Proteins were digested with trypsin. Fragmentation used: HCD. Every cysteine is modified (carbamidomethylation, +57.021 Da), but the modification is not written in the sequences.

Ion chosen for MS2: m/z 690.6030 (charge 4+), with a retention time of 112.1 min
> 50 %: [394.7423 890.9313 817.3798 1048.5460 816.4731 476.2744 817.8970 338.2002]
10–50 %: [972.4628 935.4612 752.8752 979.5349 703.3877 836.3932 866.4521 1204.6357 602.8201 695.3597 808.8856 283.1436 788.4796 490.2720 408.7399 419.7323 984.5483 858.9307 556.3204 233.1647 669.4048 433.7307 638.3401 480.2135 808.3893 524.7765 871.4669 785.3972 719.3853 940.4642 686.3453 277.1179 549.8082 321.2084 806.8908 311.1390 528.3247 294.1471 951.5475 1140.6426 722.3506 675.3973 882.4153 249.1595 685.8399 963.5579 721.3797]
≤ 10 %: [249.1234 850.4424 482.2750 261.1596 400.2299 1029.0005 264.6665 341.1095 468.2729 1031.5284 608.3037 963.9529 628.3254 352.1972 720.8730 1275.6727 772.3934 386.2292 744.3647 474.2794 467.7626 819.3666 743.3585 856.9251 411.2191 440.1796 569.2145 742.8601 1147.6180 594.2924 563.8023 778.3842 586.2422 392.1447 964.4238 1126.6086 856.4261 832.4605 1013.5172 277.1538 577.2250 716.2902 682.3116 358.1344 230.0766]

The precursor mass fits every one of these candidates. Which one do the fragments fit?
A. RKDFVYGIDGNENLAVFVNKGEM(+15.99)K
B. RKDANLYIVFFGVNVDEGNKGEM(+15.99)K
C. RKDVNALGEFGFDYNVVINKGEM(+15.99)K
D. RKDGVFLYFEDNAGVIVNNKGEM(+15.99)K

RKDGVFLYFEDNAGVIVNNKGEM(+15.99)K, option D. Matched b and y ions per candidate: 12 for A, 5 for B, 8 for C and 36 for D.

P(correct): 99%
Explained peaks: 890.9313 is y16 2+, 1048.5460 is y9, 816.4731 is b7, 972.4628 is y17 2+, 935.4612 is y8, 752.8752 is y14 2+, 979.5349 is b8, 703.3877 is b6, 836.3932 is y7, 1204.6357 is y11, 602.8201 is y11 2+, 695.3597 is y13 2+, 808.8856 is y15-NH3 2+, 283.1436 is internal YF-CO, 788.4796 is a7, 490.2720 is b8 2+, 408.7399 is b7 2+, 984.5483 is y9-CH4SO, 858.9307 is y16-CH4SO 2+, 556.3204 is b5, 233.1647 is internal FL-CO, 638.3401 is y12 2+, 480.2135 is y4, 808.3893 is y15-H2O 2+, 524.7765 is y9 2+, 871.4669 is y8-CH4SO, 940.4642 is y17-CH4SO 2+, 686.3453 is y18 3+, 277.1179 is internal FE, 806.8908 is b14 2+, 311.1390 is internal YF, 528.3247 is a5, 294.1471 is y2, 951.5475 is a8, 1140.6426 is y11-CH4SO, 722.3506 is y6, 675.3973 is a6, 882.4153 is y16-NH3 2+, 249.1595 is internal LY-CO, 685.8399 is b11 2+, 721.3797 is y14-CH4SO 2+ isotope, 249.1234 is internal FE-CO, 261.1596 is internal FL, 400.2299 is b3, 1029.0005 is y18 2+, 1031.5284 is y9-NH3, 608.3037 is y5, 963.9529 is y17-NH3 2+, 628.3254 is b10 2+, 352.1972 is b6 2+, 720.8730 is y14-CH4SO 2+, 1275.6727 is y12, 772.3934 is y7-CH4SO, 744.3647 is y14-NH3 2+, 819.3666 is y7-NH3, 743.3585 is b12 2+ isotope, 856.9251 is b15 2+ isotope, 440.1796 is internal YFE, 742.8601 is b12 2+, 1147.6180 is y10, 594.2924 is y16 3+, 563.8023 is b9 2+, 778.3842 is b13 2+, 392.1447 is internal FED, 1126.6086 is b9, 856.4261 is b15 2+, 277.1538 is internal LY, 358.1344 is internal DNAG, 230.0766 is internal DN